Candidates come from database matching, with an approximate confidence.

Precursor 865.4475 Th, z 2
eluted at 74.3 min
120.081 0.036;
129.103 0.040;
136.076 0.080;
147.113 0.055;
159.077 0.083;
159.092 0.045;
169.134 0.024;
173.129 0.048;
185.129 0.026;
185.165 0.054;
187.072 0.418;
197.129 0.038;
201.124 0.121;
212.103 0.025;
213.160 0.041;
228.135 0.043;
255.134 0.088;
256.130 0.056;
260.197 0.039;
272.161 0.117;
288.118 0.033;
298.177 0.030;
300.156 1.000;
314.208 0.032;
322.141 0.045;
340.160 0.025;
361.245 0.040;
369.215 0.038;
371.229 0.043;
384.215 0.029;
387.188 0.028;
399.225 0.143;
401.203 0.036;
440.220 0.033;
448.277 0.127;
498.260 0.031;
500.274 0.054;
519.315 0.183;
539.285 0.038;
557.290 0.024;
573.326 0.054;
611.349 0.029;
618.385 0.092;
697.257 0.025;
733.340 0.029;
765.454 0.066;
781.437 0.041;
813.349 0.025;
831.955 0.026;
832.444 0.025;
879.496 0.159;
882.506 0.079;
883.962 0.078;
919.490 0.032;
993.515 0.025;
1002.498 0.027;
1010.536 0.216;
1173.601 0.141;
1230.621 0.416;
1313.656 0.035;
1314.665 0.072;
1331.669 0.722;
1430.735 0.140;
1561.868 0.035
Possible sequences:
1. DALVTGYMNFVASTLK (prob. 99%)
Calculated monoisotopic mass: 1728.8757 Da; Precursor error: +2.8 ppm; Intensity explained: 81%; Backbone bonds with an ion: 14 of 15; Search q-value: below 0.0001; Measured neutral mass: 1728.880 Da; Order not fixed by the main ion series: D1-A2
Annotated peaks: 120.081 is imm(F), 129.103 is y1-18, 136.076 is imm(Y), 147.113 is y1, 159.077 is a2, 173.129 is int VT-28, 185.129 is int AL, 185.165 is int LV-28, 187.072 is b2, 201.124 is int VT, 213.160 is int LV, 260.197 is y2, 272.161 is a3, 300.156 is b3, 314.208 is int LVT, 322.141 is int TGY, 361.245 is y3, 371.229 is a4, 399.225 is b4, 448.277 is y4, 500.274 is b5, 519.315 is y5, 539.285 is b6-18, 557.290 is b6, 618.385 is y6, 765.454 is y7, 879.496 is y8, 993.515 is y9-17, 1010.536 is y9, 1173.601 is y10, 1230.621 is y11, 1313.656 is y12-18, 1331.669 is y12, 1430.735 is y13

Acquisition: The sample is from Photorhabdus laumondii. The digesting enzyme was trypsin. Acquired on Q Exactive.